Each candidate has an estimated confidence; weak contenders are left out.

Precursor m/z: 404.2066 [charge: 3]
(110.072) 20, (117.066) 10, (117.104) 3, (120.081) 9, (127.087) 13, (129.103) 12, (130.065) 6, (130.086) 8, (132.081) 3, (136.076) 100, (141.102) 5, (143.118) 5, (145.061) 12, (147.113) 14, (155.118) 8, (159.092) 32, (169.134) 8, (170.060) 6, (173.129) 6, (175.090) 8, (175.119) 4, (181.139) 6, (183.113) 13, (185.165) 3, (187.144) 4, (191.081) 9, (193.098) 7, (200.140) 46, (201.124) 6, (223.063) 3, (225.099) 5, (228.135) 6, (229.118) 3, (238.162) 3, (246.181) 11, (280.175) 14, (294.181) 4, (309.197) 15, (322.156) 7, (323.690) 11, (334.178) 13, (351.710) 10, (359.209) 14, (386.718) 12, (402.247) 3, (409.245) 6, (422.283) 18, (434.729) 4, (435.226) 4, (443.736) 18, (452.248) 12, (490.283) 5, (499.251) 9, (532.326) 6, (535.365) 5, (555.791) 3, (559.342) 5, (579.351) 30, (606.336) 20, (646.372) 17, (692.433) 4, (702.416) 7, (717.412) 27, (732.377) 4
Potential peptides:
* SGYWASHLAGR(+6) (prob. 0.99)
Modified residues: a heavy SILAC label on R11; Formula: C48[13C]6H77N17O15; Calculated monoisotopic mass: 1209.5986 Da; Share of listed intensity explained: 47%; Backbone bonds with an ion: 9 of 10; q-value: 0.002; Protein match: UDP-glucose:glycoprotein glucosyltransferase 1 (UGGT1, Q9NYU2); Order not shown by the fragments: S1-G2
Peak assignments:
imm. H	110.072
a2	117.066
imm. Y	136.076
b2	145.061
imm. W	159.092
y1	181.139
internal-SH	225.099
y2	238.162
y5^2+	280.175
y3	309.197
y6^2+	323.690
y7^2+	359.209
y4	422.283
y8-NH3^2+	443.736
y8^2+	452.248
y5	559.342
y6	646.372
y7	717.412

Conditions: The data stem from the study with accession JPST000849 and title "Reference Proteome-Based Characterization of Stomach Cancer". The biological material was derived from Homo sapiens. Gastric cancer cell lysates mixed with a heavy SILAC-labelled reference proteome, digested, peptides fractionated, and fractions analysed by LC-MS/MS on a Q Exactive. Digestion protease: trypsin. Which instrument and fragmentation? Q Exactive and HCD.